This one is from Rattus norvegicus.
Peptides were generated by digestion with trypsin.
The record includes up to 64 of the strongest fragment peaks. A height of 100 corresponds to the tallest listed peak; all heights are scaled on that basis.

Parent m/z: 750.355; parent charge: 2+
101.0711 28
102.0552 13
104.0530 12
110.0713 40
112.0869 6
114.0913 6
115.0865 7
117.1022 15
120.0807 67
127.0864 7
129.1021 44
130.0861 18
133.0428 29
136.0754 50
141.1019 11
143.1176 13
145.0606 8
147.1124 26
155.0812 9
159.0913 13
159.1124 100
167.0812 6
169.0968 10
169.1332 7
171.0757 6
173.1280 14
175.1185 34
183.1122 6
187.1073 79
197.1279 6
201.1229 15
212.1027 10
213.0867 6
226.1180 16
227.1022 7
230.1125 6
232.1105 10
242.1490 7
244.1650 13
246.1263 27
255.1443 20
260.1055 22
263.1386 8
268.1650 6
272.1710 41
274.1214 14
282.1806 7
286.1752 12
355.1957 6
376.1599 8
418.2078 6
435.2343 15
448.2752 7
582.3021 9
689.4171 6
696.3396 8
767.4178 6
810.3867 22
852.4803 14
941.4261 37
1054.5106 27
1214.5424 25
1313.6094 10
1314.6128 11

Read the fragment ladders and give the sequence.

The precursor has m/z 750.355 and charge 2+, which gives a neutral mass of 1498.695 Da.

y series | from C-terminus | start H2O + H+ (19.018):
y1 175.1185: +156.1007 = R
y2 272.1710: +97.0525 = P
y3 435.2343: +163.0633 = Y
y4 582.3021: +147.0678 = F
y5 696.3396: +114.0375 = N
y6 810.3867: +114.0471 = N
y7 941.4261: +131.0394 = M
y8 1054.5106: +113.0845 = L/I
y9 1214.5424: +160.0318 = C(+57.02)
y10 1313.6094: +99.0670 = V
From the last y ion to the whole peptide (MH+): 186.09 = a gap that fits W, or S + V (order open)

b ions, from the N-terminus, starting at a proton (1.007):
b2 187.1073: +186.1000 = a gap that fits S + V (order open)
b3 286.1752: +99.0679 = V

That gives (186.1000 Da)VC[Carbamidomethyl]LMNNFYPR; these steps do not settle the rest. Read L as L or I.

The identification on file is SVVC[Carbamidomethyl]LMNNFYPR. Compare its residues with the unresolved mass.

The gap of 186.1000 is SV, calculated 186.100.
The peptide's calculated mass is 1498.706 Da.

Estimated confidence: strong
Interpreted peaks:
- 159.11: a(2)
- 187.11: b(2)
- 120.08: immonium F
- 136.08: immonium Y
- 272.17: y(2)
- 941.43: y(7)
- 175.12: y(1)
- 133.04: immonium C(cam)
- 1054.51: y(8)
- 246.13: int. C[Carbamidomethyl]L-CO
- 1214.54: y(9)
- 260.11: int. VC[Carbamidomethyl]
- 810.39: y(6)
- 255.14: y(2)-NH3
- 435.23: y(3)
- 274.12: int. C[Carbamidomethyl]L
- 286.18: b(3)
- 104.05: immonium M
- 1314.61: y(10) M+1
- 1313.61: y(10)
- 232.11: int. VC[Carbamidomethyl]-CO
- 169.10: b(2)-H2O
- 582.30: y(4)
- 696.34: y(5)
- 376.16: int. NNF
- 112.09: immonium R-NH3
- 418.21: y(3)-NH3
- 268.17: b(3)-H2O